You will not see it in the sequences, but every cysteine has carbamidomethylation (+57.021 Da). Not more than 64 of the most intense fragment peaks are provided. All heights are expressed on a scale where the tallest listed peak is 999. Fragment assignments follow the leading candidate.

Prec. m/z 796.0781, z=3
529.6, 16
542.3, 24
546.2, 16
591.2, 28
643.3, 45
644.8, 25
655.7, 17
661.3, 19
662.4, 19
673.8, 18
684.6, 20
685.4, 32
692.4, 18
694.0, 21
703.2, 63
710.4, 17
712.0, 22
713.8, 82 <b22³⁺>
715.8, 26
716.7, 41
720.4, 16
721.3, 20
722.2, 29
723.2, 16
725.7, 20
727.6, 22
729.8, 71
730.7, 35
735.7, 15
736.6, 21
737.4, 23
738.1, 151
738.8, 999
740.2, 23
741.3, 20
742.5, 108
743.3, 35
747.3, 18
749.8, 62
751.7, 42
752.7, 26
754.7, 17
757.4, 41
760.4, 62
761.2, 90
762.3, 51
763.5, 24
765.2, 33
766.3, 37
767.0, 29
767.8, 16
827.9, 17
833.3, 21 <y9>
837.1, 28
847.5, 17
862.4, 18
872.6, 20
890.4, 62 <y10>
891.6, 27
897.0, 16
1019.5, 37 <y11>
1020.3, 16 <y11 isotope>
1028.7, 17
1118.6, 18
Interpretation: DAPSLKKADTGIAVEGATDAARSAA
Estimated confidence: high, 90%
PTMs: none | Calculated monoisotopic mass: 2385.2136 Da | Source protein: Plasma membrane ATPase 1 (pma1, P09627) | Residues: 636-660 | Taxon: Schizosaccharomyces pombe | Measured neutral mass: 2385.212 Da | Residues the ladder does not order: D1-V14, A17-R22, S23-A25

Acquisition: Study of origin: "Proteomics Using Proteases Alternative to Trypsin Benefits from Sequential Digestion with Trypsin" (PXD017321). The biological material was derived from Schizosaccharomyces pombe OY26. Sample conditions: strain: oy26; material: whole cell lysate; extract: in-gel digest with AspN. Digested with Asp-N. Instrument and fragmentation method: LTQ Orbitrap Elite, CID. Low-resolution MS/MS; allow 0.5 m/z on fragment masses.